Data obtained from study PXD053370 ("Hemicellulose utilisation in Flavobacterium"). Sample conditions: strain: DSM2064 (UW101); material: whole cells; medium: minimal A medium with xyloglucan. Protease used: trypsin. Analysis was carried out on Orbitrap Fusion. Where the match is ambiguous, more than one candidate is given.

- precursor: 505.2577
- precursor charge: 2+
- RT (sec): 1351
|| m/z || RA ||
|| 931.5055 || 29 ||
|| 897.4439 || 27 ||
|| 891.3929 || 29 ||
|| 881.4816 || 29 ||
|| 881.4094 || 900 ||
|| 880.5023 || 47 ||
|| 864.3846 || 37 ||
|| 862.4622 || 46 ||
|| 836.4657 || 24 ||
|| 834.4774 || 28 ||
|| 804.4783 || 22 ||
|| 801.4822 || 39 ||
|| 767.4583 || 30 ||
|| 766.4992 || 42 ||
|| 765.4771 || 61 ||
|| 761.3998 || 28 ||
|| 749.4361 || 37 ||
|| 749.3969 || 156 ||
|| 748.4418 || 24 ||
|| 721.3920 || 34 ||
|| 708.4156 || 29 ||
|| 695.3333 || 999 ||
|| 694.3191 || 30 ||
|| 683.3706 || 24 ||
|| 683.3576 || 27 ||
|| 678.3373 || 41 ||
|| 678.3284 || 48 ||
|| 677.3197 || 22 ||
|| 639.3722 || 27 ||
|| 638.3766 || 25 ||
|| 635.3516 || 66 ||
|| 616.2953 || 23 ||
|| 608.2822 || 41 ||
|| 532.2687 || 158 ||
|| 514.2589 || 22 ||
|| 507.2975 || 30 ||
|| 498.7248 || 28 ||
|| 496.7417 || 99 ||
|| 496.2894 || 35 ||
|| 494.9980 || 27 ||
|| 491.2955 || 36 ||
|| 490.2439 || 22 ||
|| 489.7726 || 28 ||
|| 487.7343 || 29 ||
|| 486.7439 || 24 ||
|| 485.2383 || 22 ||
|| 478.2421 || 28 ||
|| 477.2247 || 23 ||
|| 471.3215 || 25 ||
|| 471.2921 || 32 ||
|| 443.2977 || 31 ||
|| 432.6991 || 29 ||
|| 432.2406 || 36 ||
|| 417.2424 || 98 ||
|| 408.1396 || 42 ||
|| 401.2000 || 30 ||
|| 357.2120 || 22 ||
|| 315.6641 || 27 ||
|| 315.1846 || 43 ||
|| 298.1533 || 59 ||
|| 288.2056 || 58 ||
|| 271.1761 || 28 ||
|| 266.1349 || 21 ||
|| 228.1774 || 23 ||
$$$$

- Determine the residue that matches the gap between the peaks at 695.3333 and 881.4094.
  Observed 186.0761, residue mass 186.0793, matched to tryptophan (W).

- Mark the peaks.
  y(5) 695.3333
y(6) 881.4094
y(4) 532.2687
precursor-17(2+) 496.7417
y(3) 417.2424
b(2)-17 298.1533
y(2) 288.2056
YDE internal 408.1396
y(6)-17 864.3846
y(6)-17(2+) 432.6991
y(2)-17 271.1761
b(3) 478.2421
y(5)-18 677.3197
y(4)-18 514.2589

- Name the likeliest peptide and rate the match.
  * KWYDEIR (prob. 98%)

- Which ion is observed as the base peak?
  The ion y(5) accounts for m/z 695.3333: the last 5 residues (YDEIR), charge 1+.

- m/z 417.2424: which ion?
  Ion y(3) is the peak at m/z 417.2424: the last 3 residues (EIR), charge 1+.